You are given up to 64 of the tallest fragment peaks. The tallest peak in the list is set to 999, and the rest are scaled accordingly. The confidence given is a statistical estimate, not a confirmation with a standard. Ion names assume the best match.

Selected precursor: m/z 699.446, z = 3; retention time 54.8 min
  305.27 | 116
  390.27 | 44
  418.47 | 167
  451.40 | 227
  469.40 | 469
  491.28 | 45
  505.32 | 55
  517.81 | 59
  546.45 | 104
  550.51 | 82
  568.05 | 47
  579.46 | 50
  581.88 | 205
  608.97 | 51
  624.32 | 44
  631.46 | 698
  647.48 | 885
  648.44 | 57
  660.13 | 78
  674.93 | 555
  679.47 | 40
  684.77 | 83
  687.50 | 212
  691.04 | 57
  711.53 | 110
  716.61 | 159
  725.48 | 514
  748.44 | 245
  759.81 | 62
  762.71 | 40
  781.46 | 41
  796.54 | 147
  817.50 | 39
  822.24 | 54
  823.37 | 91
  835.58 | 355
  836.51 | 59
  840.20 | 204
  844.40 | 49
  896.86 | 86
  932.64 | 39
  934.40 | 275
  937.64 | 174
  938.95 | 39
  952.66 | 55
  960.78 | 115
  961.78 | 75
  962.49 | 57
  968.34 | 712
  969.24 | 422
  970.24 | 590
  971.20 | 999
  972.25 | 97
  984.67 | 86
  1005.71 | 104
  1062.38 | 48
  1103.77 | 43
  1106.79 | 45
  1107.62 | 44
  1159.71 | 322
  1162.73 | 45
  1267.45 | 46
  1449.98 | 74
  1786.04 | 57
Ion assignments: a1 390.27 | y5^2 or b1 418.47 | y1 451.40 | b3^2 469.40 | b2 505.32 | b4^2 517.81 | b5^2 546.45 | y2 550.51 | b6^2 581.88 | b7^2 631.46 | y3 647.48 | y3 M+1 648.44 | b8^2 674.93 | b9-18^2 716.61 | b9^2 725.48 | y4 748.44 | y10^2 796.54 | y5-18 817.50 | b11^2 823.37 | y5 835.58 | y5 M+1 836.51 | y11^2 840.20 | b3 937.64 | y7 1005.71 | y9 1159.71 | b6 1162.73 | b9 1449.98
Best candidate: [TMTpro]-ISK[TMTpro]PGAVSTPVK[TMTpro] (confident)
Formula: C77[13C]21H169N17[15N]6O25
Explained intensity: 55%
Bond coverage: 11 of 11
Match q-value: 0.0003
Stretches of unproven order: none

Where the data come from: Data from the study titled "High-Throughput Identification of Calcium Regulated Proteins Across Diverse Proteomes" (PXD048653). Species of origin: Homo sapiens. Conditions of this sample: strain: HEK293T; material: cell lysate, soluble fraction after heating; treatment: thermal gradient 42-62 °C (PISA); fraction: 3. Enzymatic digestion was performed using trypsin. Run on Orbitrap Eclipse, fragmented with CID. Low-resolution MS/MS; allow 0.5 m/z on fragment masses.